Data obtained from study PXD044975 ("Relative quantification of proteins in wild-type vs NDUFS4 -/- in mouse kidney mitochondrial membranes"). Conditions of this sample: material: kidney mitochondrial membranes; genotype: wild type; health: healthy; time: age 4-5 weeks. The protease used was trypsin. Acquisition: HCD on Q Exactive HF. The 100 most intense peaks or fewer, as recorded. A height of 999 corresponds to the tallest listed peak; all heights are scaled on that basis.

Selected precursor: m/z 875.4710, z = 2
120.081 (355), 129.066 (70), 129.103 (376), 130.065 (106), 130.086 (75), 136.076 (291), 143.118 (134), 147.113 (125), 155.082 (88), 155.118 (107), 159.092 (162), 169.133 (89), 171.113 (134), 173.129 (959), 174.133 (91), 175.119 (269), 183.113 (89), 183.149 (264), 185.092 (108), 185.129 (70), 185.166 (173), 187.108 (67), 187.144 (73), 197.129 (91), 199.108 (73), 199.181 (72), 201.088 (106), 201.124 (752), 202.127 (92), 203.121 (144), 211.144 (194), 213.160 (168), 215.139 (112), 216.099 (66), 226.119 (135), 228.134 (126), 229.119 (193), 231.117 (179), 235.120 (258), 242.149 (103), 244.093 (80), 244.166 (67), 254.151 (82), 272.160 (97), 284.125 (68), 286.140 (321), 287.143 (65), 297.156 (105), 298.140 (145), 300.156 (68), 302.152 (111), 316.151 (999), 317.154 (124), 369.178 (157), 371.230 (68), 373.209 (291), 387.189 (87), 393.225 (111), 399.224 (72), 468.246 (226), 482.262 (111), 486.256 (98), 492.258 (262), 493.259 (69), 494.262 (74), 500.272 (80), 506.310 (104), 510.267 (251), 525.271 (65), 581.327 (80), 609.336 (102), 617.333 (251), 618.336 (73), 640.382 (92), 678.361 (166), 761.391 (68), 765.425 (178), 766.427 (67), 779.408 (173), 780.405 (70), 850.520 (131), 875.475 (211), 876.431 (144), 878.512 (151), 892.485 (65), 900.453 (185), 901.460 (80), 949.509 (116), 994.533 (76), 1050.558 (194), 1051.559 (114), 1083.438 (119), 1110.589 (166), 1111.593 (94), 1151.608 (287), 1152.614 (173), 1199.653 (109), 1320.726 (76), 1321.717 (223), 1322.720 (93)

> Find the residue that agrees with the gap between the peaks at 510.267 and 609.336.
The residue mass of valine (V) is 99.068, which matches the gap of 99.069.

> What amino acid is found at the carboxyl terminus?
G, glycine.

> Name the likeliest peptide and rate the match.
TVDLGLTGDLGVVHPSLG (prob. 0.99)

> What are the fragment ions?
373.209,y4
510.267,y5
609.336,y6
765.425,y8
878.512,y9
1050.558,y11
1151.608,y12
1321.717,y14
201.124,b2
316.151,b3
486.256,b5
171.113,y2-H2O
492.258,y5-H2O
183.113,b2-H2O
298.140,b3-H2O
468.246,b5-H2O
581.327,b6-H2O
173.129,a2
875.475,precursor^2
254.151,int. GLT-H2O
272.160,int. GLT
286.140,int. DLG
387.189,int. LTGD
393.225,int. GVVH
399.224,int. DLGL
174.133,a2+i
202.127,b2+i
287.143,int. DLG+i
317.154,b3+i
493.259,y5-H2O+i
766.427,y8+i
1051.559,y11+i
1152.614,y12+i
1322.720,y14+i